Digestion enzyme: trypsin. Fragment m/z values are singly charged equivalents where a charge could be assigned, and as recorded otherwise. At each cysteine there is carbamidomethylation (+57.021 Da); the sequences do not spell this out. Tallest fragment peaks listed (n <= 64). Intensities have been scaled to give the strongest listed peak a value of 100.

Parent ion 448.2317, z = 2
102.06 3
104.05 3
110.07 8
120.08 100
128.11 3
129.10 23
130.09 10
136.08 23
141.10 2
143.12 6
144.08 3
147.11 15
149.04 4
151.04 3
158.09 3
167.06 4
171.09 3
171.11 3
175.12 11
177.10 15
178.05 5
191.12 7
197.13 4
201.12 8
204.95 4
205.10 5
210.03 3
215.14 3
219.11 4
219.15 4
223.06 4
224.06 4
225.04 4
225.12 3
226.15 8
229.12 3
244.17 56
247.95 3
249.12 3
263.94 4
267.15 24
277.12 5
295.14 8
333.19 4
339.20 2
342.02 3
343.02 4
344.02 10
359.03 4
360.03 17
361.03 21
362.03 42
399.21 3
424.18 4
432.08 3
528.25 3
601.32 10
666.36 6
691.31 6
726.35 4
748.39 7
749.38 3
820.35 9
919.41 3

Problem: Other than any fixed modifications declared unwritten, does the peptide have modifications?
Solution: No modification to report.

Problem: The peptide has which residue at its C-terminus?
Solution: Lysine [K].

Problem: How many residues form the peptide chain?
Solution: 7 amino acid residues.

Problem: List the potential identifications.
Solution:
1. FFEIDPK (95%)

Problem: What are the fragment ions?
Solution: 102.06 -> imm E, 120.08 -> imm F, 129.10 -> y1-H2O, 130.09 -> y1-NH3, 147.11 -> y1, 226.15 -> y2-H2O, 244.17 -> y2, 267.15 -> a2, 295.14 -> b2, 424.18 -> b3, 601.32 -> y5, 748.39 -> y6

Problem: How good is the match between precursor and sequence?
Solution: The theoretical m/z is 448.2316, which gives an error of +0.1 ppm.

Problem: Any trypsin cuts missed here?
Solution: Count: 0.

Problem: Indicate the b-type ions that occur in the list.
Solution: b2 and b3.